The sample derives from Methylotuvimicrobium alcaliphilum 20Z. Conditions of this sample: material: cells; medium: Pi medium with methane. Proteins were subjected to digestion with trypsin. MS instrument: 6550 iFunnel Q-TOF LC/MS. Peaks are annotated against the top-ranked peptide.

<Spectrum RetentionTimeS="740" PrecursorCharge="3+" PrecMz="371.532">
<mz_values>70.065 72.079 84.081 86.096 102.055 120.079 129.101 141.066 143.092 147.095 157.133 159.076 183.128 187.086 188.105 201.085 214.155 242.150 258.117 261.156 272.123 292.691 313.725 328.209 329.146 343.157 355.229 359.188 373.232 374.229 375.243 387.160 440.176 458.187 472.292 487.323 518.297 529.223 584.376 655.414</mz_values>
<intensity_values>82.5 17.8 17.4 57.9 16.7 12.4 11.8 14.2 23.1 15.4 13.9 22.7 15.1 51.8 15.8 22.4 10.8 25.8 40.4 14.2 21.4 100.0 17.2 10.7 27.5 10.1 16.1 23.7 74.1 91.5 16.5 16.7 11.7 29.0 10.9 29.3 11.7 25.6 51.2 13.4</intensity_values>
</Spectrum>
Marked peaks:
y2 +NK 261.16
y4 +LL 487.32
y5 +P 584.38
y5²⁺ 292.69
y6 +A 655.41
y6²⁺ 328.21
b4 329.15
b5 +E 458.19
b6 +A 529.22
y1-H2O 129.10
b5-H2O 440.18
a2 159.08
internal AE 201.09
internal AAE 272.12
Imm-P 70.07
Imm-K-NH3 84.08
Imm-L/I 86.10
Imm-E 102.06
Suggested sequence: ADAAEAPLLNK, probability 0.90
Modifications: none
Chemical formula: C48H81N13O17
Intensity explained: 51%
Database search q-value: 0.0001
Source protein: Particulate methane monooxygenase, C subunit (pmoC, G4SZ62)
Protein's organism: Methylotuvimicrobium alcaliphilum